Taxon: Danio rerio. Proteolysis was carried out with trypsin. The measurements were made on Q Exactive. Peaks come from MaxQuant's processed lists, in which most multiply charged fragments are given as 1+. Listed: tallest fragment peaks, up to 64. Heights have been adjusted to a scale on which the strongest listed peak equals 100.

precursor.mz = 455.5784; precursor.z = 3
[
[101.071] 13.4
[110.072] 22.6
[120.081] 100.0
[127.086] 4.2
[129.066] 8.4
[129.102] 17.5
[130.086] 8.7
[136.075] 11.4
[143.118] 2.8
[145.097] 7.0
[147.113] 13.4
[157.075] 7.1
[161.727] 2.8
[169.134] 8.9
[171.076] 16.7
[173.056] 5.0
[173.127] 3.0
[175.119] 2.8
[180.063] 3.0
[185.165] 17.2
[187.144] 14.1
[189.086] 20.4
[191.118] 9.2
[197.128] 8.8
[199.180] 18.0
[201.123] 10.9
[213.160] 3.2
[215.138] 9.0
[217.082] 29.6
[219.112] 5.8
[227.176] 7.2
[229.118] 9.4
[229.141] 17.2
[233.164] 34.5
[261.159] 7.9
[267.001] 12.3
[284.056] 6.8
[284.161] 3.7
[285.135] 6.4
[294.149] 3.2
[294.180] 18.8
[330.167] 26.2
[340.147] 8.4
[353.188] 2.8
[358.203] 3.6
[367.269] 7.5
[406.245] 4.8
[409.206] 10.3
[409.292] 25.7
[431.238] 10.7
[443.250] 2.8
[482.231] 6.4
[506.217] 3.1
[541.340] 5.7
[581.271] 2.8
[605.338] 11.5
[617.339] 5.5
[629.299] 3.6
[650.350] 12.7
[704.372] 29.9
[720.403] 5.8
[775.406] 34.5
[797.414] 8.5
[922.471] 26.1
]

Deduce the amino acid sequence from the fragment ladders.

For the precursor at m/z 455.5784 in charge state 3+, the neutral mass is 1363.713 Da.

In the y series, reading runs from the C-terminus and begins at water plus a proton (19.018):
y1 147.113: +128.095 = K
y2 294.180: +147.067 = F
y3 431.238: +137.058 = H
y5 617.339: +186.101 = a gap that fits S + V (order open)
y6 704.372: +87.033 = S
y7 775.406: +71.034 = A
y8 922.471: +147.065 = F
From the final y ion to the whole peptide (MH+): 442.25 = a gap that this step does not resolve

Reading the b ions from the N-terminus, with a proton (1.007) as the start:
b2 217.082: +216.075 = a gap that fits D + T, or E + S (order open)
b3 330.167: +113.085 = L/I
b4 443.250: +113.083 = L/I

What the steps support is <gap 216.075>LLFAS<gap 186.101>HFK; they leave the rest open. Any L could be I.

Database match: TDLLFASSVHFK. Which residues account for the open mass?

- TD: calculated 216.075, observed 216.075
- SV: calculated 186.100, observed 186.101
Whole peptide: calculated 1363.714 Da, measured 1363.713.

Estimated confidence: confident, 99%
Marked peaks:
  120.081 F immonium
  233.164 int(LF-CO)
  775.406 y7
  704.372 y6
  217.082 b2
  330.167 b3
  922.471 y8
  110.072 H immonium
  189.086 a2
  294.180 y2
  199.180 int(LL-CO)
  129.102 y1-H2O
  147.113 y1
  201.123 int(DL-CO)
  431.238 y3
  229.118 int(DL)
  191.118 int(FA-CO)
  130.086 y1-NH3
  261.159 int(LF)
  227.176 int(LL)
  285.135 int(HF)
  219.112 int(FA)
  617.339 y5
  443.250 b4